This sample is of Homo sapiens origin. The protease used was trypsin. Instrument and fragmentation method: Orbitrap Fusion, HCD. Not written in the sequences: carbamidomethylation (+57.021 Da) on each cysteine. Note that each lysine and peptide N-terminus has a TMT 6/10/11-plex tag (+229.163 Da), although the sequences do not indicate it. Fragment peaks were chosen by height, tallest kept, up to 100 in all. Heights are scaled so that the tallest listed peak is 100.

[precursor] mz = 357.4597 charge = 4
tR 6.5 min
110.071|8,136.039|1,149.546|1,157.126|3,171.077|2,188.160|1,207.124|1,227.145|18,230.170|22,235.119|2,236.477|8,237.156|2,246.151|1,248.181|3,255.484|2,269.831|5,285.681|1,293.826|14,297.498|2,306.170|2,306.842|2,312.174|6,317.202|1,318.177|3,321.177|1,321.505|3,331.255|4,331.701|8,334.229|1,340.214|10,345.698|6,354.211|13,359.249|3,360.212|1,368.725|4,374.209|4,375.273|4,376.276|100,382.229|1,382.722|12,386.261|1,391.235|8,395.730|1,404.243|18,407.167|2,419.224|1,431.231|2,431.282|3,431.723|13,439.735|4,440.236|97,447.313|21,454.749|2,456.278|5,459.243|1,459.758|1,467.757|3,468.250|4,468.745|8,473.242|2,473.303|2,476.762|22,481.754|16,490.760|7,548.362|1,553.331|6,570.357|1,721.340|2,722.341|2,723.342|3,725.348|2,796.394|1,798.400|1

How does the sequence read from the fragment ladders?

Since the precursor at m/z 357.4597 has charge 4+, its neutral mass is 1425.810 Da.

y series, C-terminal residue first, counted from water plus a proton (19.018):
y1 376.276: +357.258 = K(+229.16)
y2 447.313: +71.037 = A
y3 548.362: +101.049 = T
From the final y ion to the full peptide (MH+): 878.45 = a gap, left open

Beginning at a proton (1.007), read the b ions from the N-terminus:
b1 317.202: +316.195 = S with the terminal +229.16
b2 473.303: +156.101 = R
b3 570.357: +97.054 = P

The complement of y 548.362 lies 309.11 from b 570.357: a gap, left open

Together the steps give SRP[gap 309.11]TAK, with each open stretch written as its mass.

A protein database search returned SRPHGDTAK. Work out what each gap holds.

Gap 309.11 -> HGD (309.107)
Calculated mass 1425.809 Da; observed 1425.810 Da.

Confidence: confident
Ion assignments:
ion	m/z
y1	376.276
b6^2+	440.236
cleaved tag	230.170
y2	447.313
b7-18^2+	481.754
b6^3+	293.826
b4^2+	354.211
b6-17^2+	431.723
b5^2+	382.722
b4^3+	236.477
immonium H	110.071
b7^2+	490.760
b3-17	553.331
b4-17^2+	345.698
b2-17	456.278
b5-17^2+	374.209
y1-17	359.249
b2^2+	237.156
b2	473.303
internal PH	235.119
b5^3+	255.484
b6-18^2+	431.231
internal PHGD	407.167
y3	548.362
internal PH-28	207.124
b3^2+	285.681
b1	317.202
b3	570.357